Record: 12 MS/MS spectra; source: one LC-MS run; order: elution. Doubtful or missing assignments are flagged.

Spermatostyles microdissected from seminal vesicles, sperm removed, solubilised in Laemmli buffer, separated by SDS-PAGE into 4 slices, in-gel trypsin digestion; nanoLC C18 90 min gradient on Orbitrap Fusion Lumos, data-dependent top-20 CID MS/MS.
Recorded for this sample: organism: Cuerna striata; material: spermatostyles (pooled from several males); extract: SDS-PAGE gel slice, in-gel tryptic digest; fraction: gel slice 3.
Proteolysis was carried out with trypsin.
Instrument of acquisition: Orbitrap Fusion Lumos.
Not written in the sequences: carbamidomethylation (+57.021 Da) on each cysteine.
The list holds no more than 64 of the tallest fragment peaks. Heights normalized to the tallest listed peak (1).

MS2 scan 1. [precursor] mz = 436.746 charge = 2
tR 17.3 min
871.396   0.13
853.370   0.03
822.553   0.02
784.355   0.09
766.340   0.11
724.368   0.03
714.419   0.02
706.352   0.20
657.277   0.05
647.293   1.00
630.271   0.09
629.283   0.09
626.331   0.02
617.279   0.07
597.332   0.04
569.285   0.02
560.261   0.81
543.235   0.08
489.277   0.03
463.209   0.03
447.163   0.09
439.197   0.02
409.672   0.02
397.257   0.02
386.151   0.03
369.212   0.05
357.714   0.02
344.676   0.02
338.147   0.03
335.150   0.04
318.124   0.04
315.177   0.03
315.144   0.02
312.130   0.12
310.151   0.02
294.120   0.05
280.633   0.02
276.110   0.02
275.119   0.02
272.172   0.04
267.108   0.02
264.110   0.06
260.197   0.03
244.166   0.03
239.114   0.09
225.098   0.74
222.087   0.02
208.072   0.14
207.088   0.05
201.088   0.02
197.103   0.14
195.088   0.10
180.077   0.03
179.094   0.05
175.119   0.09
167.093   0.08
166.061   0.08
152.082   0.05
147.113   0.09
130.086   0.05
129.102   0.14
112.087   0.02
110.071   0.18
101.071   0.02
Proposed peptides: not identified

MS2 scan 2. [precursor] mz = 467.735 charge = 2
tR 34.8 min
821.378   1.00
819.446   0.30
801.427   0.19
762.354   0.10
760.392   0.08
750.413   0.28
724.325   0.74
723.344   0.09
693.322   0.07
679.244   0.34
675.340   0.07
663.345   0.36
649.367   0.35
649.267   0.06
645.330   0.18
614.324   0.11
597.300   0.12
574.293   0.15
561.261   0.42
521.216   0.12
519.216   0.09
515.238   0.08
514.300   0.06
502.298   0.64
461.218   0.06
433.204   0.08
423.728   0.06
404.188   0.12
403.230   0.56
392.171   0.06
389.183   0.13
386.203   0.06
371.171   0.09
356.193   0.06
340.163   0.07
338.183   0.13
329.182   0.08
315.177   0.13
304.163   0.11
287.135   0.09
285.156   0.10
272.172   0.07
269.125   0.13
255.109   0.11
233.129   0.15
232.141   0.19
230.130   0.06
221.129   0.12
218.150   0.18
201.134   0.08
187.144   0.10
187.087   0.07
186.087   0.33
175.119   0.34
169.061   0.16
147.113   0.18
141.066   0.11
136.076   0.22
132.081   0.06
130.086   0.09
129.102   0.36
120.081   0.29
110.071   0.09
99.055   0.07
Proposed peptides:
- IPYQEER	strong
Mods: none; Matched intensity: 28%; Residues the ladder does not order: none
Annotation: 175.119 is y1, 304.163 is y2, 433.204 is y3, 561.261 is y4, 724.325 is y5, 821.378 is y6, 287.135 is y2-NH3, 356.193 is b3-H2O, 389.183 is PYQ internal, 136.076 is immonium Y
Probable co-eluting peptide: ANTFVGQAK/2 at m/z 468.25, with 147.113 is y1, 186.087 is b2, 218.150 is y2, 403.230 is y4, 502.298 is y5, 649.367 is y6, 750.413 is y7

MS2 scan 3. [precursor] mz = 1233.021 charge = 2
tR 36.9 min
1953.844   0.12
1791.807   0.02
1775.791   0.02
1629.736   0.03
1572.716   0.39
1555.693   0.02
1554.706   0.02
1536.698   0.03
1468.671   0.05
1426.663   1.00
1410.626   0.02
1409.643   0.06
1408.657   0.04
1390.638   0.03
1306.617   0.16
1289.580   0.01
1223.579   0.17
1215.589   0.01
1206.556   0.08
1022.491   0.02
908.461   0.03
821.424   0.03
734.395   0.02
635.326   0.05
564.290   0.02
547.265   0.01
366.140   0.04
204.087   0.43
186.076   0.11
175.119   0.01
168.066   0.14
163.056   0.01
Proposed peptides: no confident match

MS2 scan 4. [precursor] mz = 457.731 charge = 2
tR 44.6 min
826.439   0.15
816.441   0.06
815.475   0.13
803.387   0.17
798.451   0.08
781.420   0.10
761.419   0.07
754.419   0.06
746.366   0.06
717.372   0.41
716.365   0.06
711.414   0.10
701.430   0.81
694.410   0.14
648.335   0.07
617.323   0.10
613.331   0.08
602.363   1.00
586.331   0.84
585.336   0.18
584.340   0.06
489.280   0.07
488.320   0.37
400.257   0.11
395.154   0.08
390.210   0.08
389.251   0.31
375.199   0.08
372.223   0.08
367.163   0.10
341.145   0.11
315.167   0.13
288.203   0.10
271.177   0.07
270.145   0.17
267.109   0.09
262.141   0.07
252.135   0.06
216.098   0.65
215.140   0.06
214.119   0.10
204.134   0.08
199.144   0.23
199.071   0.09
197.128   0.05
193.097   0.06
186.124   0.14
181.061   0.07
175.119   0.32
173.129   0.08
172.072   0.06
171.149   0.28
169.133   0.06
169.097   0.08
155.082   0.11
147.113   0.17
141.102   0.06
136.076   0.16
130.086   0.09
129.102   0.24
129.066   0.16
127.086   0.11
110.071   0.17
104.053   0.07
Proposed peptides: no confident match
Some peaks fit a peptide that may have been co-isolated: VVMPVQSR/2 at m/z 458.26, with 175.119 is y1, 199.144 is b2, 390.210 is y3, 489.280 is y4, 586.331 is y5, 717.372 is y6, 816.441 is y7

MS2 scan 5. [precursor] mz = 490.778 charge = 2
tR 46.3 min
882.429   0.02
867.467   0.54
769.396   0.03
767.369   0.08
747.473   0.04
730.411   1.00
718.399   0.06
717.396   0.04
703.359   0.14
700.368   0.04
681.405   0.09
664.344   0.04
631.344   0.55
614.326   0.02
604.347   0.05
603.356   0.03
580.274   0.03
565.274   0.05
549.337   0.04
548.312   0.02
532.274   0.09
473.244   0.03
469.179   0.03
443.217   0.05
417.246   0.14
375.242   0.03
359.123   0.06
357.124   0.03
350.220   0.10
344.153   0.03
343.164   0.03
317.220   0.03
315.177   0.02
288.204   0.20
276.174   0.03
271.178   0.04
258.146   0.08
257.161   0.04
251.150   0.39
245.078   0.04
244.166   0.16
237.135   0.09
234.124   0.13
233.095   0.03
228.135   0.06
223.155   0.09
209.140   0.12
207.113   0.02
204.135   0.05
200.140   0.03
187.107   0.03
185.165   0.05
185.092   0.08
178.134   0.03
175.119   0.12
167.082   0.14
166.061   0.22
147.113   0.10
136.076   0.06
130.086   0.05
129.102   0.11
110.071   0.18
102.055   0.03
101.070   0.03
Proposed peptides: none found

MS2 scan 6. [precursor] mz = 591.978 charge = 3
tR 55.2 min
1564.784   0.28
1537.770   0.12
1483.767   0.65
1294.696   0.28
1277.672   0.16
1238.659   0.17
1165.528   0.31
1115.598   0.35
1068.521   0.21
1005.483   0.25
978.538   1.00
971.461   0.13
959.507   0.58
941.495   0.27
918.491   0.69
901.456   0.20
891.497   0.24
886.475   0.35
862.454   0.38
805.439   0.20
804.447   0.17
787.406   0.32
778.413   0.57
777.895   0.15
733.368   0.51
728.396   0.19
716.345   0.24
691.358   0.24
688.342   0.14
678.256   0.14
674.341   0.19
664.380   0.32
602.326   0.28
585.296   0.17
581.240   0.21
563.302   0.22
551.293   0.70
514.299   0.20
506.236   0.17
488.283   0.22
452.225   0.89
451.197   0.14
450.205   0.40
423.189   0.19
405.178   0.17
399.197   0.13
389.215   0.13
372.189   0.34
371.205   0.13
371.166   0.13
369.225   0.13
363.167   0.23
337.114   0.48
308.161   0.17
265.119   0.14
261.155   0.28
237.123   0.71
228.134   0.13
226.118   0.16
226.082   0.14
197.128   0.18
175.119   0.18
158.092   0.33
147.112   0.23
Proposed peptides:
- KNTVAVDSPGTDSIEIK	strong
Mods: none; Matched intensity: 12%; Protein match: MORN repeat-containing protein 5 (g.29835, A0A1B6EN50); Position in protein: 5-21; Residues the ladder does not order: K1-A5, V6-D7, T11-I16
Annotation: 147.112 is y1, 805.439 is y7, 862.454 is y8, 959.507 is y9, 514.299 is b5, 728.396 is b7, 941.495 is y9-H2O, 226.118 is b2-NH3

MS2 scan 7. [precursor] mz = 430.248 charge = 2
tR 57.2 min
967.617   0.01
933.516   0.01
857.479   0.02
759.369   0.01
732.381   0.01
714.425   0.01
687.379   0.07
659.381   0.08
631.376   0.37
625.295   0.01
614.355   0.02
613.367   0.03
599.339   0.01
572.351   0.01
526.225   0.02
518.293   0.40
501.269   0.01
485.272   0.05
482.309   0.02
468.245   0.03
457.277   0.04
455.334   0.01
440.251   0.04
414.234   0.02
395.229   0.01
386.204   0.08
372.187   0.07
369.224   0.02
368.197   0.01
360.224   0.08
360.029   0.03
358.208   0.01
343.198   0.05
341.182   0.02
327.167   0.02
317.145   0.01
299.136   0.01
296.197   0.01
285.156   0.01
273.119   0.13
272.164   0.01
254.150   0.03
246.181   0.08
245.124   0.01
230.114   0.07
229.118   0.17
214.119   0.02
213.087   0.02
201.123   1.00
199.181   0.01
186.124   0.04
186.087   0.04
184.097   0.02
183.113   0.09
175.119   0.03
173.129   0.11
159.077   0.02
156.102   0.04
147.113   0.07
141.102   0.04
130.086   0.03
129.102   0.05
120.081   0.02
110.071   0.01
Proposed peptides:
- DLLSANVK	strong
Mods: none; Matched intensity: 70%; Protein match: Malate dehydrogenase (g.25385, A0A1B6GDQ8); Position in protein: 100-107; Residues the ladder does not order: D1-L2, S4-A5
Annotation: 147.113 is y1, 246.181 is y2, 360.224 is y3, 518.293 is y5, 631.376 is y6, 229.118 is b2, 129.102 is y1-H2O, 130.086 is y1-NH3, 343.198 is y3-NH3, 414.234 is y4-NH3, 501.269 is y5-NH3, 613.367 is y6-H2O, 614.355 is y6-NH3, 201.123 is a2, 159.077 is SA internal, 186.087 is AN internal, 186.124 is NV-CO internal, 214.119 is NV internal, 273.119 is SAN internal, 285.156 is ANV internal, 372.187 is SANV internal, 386.204 is LSAN internal

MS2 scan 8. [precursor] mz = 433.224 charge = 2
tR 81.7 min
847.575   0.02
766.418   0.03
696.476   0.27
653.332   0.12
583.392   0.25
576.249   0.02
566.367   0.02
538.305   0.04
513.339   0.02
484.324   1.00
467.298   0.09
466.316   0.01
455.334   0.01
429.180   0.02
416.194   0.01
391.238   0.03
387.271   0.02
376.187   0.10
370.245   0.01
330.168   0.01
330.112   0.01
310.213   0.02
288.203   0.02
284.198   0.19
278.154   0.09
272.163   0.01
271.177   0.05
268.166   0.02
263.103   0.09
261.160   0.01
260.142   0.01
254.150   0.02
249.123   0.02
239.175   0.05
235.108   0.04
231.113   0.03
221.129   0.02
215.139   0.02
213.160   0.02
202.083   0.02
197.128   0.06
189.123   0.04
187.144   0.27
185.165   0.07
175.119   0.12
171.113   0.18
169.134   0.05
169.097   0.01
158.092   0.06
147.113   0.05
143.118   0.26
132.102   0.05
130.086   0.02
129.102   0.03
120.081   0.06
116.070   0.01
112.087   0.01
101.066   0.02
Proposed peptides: no reliable match
Some peaks fit a peptide that may have been co-isolated: GLLVPVLR/2 at m/z 433.79, with 171.113 is b2, 175.119 is y1, 284.198 is b3, 288.203 is y2, 387.271 is y3, 484.324 is y4, 583.392 is y5, 696.476 is y6

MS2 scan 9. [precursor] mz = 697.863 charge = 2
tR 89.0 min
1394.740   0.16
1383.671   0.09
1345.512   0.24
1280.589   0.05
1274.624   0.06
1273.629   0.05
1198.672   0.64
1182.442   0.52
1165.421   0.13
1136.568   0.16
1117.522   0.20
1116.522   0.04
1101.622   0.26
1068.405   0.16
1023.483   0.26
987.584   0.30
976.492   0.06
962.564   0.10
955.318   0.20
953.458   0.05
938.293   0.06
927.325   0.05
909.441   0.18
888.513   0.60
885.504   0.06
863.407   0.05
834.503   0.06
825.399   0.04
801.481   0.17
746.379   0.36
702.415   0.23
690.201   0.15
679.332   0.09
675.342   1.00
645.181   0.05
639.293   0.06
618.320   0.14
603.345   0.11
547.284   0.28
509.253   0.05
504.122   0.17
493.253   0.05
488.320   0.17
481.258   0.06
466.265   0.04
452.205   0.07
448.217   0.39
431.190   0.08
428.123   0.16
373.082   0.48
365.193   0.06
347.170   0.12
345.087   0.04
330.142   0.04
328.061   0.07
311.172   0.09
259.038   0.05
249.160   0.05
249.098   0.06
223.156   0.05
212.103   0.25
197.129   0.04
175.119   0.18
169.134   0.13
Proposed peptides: not identified

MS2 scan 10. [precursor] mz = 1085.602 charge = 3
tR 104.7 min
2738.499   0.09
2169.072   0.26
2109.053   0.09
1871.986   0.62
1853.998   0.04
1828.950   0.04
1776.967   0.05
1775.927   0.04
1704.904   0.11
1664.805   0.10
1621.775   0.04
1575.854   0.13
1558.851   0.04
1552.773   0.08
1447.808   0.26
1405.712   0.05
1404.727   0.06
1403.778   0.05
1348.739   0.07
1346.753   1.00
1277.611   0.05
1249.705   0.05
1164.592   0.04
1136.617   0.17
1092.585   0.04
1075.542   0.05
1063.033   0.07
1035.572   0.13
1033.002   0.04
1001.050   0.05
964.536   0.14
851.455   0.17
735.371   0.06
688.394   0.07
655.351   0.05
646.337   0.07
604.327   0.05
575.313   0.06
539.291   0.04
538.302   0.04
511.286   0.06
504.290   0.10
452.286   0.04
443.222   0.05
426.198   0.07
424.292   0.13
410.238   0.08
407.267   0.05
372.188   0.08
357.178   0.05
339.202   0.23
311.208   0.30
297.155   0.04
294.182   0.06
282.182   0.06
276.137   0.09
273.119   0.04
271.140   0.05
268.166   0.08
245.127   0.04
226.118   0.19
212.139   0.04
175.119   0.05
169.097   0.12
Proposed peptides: unassigned

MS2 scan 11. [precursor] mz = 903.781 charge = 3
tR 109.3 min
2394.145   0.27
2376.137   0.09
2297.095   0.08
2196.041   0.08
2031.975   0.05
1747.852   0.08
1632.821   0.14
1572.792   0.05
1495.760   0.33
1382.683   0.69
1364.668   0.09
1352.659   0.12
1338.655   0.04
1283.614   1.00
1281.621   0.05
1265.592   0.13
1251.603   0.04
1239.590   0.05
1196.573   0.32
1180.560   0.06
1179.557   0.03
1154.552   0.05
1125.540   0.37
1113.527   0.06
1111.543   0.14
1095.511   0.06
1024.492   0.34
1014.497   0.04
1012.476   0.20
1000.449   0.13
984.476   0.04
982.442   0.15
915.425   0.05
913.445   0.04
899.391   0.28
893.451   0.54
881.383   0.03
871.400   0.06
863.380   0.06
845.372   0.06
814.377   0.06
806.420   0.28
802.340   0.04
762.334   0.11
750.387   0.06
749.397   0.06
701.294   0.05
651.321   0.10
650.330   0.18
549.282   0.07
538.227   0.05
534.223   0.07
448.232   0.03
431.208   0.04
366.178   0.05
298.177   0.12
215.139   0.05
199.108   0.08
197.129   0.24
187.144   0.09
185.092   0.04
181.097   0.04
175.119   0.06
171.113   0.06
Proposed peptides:
- LTTPTYGDLNHLVSATMSGVTTCLR with an M+1 precursor	strong
Mods: only the fixed ones; Matched intensity: 66%; Residues the ladder does not order: L1-T2, T3-N10, C23-L24
Annotation: 175.119 is y1, 448.232 is y3, 549.282 is y4, 650.330 is y5, 749.397 is y6, 806.420 is y7, 893.451 is y8, 1024.492 is y9, 1125.540 is y10, 1196.573 is y11, 1283.614 is y12, 1382.683 is y13, 1495.760 is y14, 1632.821 is y15, 215.139 is b2, 431.208 is y3-NH3, 1179.557 is y11-NH3, 1265.592 is y12-H2O, 1364.668 is y13-H2O, 2376.137 is y22-NH3, 197.129 is b2-H2O, 298.177 is b3-H2O, 187.144 is a2, 171.113 is TP-CO internal, 181.097 is TP-H2O internal, 199.108 is TP internal, 534.223 is PTYGD internal, 1180.560 is y11-NH3 isotope

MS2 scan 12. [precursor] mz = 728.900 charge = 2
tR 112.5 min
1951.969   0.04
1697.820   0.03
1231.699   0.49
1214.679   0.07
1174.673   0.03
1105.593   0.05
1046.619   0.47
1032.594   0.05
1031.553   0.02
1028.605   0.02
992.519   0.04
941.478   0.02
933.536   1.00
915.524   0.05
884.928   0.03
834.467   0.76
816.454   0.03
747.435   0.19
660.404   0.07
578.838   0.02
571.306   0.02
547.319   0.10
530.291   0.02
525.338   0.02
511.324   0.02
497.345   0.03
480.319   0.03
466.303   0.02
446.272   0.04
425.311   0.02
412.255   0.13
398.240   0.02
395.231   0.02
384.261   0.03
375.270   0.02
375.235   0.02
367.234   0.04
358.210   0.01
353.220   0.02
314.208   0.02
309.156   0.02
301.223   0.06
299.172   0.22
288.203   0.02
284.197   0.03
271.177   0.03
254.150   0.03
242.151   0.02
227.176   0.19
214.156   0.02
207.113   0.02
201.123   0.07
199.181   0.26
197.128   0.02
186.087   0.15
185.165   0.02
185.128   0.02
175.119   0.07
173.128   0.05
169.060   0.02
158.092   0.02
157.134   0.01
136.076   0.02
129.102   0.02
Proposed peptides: unassigned
Some peaks fit a peptide that may have been co-isolated: LIGQIVSSITASLR/2 at m/z 729.44, with 175.119 is y1, 227.176 is b2, 284.197 is b3, 288.203 is y2, 375.235 is y3, 412.255 is b4, 446.272 is y4, 525.338 is b5, 547.319 is y5, 660.404 is y6, 747.435 is y7, 834.467 is y8, 933.536 is y9, 1046.619 is y10, 1174.673 is y11, 1231.699 is y12